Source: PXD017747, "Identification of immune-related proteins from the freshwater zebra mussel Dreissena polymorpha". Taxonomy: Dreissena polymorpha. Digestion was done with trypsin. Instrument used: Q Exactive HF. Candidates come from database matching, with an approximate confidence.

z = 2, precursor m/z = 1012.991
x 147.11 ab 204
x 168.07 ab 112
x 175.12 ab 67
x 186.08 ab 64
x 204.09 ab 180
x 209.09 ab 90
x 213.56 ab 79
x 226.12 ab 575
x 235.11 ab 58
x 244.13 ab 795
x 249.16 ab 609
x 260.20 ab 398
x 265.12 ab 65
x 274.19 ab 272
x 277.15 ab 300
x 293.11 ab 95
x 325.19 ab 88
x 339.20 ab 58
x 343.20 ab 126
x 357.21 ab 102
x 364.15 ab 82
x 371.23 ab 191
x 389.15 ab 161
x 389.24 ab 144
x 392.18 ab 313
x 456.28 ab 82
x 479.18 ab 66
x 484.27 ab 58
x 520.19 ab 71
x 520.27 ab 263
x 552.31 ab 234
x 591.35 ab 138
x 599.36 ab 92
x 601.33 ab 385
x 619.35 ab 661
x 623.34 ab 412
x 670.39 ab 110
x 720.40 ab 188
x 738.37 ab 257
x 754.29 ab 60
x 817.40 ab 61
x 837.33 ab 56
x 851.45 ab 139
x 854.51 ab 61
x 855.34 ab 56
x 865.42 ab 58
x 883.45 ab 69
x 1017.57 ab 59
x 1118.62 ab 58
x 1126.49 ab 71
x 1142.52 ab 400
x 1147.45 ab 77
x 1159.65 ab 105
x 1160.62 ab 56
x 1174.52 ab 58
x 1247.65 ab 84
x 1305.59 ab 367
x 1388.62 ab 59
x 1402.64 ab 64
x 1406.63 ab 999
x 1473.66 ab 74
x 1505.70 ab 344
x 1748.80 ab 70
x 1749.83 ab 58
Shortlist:
* YLDKVTYMC[+57.0215]LDAYELK (confidence 0.99)
Elemental formula: C92H141N19O28S2
Calculated monoisotopic mass: 2023.9635 Da
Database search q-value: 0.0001
Stretches of unproven order: Y1-L2, M8-C9
Annotation:
y11: 1406.63
internal DK: 244.13
b5: 619.35
a2: 249.16
y5: 623.34
y9: 1142.52
y2: 260.20
b5-H2O: 601.33
y10: 1305.59
y12: 1505.70
b3: 392.18
b2: 277.15
b4: 520.27
y6: 738.37
y4: 552.31
y1: 147.11
y3-H2O: 371.23
b6: 720.40
internal C[+57.0215]LD: 389.15
y3: 389.24
y7: 851.45
a5: 591.35
internal DKV: 343.20
internal LDK: 357.21
internal YE: 293.11
internal LDKV: 456.28
b12: 1473.66
internal MC[+57.0215]LD: 520.19
b7: 883.45
internal DAYE: 479.18
internal TY: 265.12
b11: 1402.64
y13^2+: 817.40
y11-H2O: 1388.62
b9: 1174.52
internal AY: 235.11